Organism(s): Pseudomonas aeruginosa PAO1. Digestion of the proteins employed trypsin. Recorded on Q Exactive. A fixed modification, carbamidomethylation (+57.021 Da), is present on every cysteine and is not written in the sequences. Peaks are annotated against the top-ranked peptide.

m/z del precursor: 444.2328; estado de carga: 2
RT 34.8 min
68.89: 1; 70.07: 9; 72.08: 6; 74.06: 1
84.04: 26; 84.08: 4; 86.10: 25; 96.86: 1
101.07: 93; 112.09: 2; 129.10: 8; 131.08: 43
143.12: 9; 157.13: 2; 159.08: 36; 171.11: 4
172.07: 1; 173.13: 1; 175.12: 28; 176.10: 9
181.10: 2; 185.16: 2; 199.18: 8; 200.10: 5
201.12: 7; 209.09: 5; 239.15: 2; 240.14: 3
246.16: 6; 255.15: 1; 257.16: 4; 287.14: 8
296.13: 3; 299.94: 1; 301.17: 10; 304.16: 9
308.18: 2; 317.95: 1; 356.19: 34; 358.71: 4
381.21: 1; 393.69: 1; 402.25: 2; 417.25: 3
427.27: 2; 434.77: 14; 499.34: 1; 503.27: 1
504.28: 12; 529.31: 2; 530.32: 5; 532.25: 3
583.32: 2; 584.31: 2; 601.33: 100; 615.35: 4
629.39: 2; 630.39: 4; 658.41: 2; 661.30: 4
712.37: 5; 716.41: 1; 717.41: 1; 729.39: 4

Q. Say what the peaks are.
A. 175.12 -> y1 +R; 304.16 -> y2 +E; 417.25 -> y3 +L; 504.28 -> y4 +S; 601.33 -> y5 +P; 301.17 -> y5 2+; 729.39 -> y6 +Q; 159.08 -> b2 +SA; 287.14 -> b3 +Q; 583.32 -> y5-H2O; 712.37 -> y6-NH3; 356.19 -> y6-H2O 2+; 131.08 -> a2; 173.13 -> int(SL-CO); 200.10 -> int(AQ); 201.12 -> int(SL); 70.07 -> Imm-P; 84.04 -> Imm-E-H2O; 86.10 -> Imm-L/I; 101.07 -> Imm-Q; 112.09 -> Imm-R-NH3

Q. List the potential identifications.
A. SAQPSLER
ID confidence: secure, 99%